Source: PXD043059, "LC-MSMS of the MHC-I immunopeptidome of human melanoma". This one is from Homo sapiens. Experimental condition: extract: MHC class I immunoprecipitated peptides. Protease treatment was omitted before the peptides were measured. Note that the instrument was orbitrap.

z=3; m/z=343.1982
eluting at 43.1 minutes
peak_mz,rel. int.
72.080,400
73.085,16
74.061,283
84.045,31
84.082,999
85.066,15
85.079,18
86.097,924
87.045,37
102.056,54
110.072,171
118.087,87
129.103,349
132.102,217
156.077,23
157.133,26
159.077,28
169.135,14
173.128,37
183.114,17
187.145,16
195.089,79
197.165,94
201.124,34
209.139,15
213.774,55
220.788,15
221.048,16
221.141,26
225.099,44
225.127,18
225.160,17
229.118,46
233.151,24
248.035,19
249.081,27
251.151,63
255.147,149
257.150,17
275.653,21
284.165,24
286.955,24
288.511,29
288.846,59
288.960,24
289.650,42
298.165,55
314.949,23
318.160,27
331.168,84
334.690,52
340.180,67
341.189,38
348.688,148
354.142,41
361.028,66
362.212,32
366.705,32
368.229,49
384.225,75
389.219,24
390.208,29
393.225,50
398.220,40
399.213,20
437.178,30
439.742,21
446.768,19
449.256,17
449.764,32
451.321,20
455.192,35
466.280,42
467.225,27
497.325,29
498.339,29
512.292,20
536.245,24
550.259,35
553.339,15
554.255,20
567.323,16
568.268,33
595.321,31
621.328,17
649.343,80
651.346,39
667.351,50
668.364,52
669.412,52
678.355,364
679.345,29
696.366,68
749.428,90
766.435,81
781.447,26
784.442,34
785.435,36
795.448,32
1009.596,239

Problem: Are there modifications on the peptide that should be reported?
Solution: No modifications to list.

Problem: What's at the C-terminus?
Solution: Leucine or isoleucine, L/I.

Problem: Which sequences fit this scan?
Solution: KLSHETVTI 95%

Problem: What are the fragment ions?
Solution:
  132.102 y1
  233.151 y2
  466.280 b4
  595.321 b5
  298.165 b5++
  696.366 b6
  348.688 b6++
  795.448 b7
  398.220 b7++
  225.160 b2-NH3
  449.256 b4-NH3
  225.127 b4-NH3++
  289.650 b5-NH3++
  678.355 b6-H2O
  679.345 b6-NH3
  340.180 b6-NH3++
  389.219 b7-H2O++
  439.742 b8-H2O++
  567.323 a5
  354.142 int(SHE)
  455.192 int(SHET)
  467.225 int(LSHE)
  72.080 immonium V
  74.061 immonium T
  84.045 immonium E-H2O
  84.082 immonium K-NH3
  86.097 immonium L/I
  102.056 immonium E
  110.072 immonium H

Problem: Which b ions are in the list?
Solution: b4, b5, b6 and b7.

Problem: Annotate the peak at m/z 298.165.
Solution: That peak, m/z 298.165, is b5++: the first 5 residues (KLSHE), charge 2+.

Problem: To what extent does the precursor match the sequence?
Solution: The calculated m/z equals 343.1976; accordingly, the error equals +1.8 ppm.

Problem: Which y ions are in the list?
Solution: y1 and y2.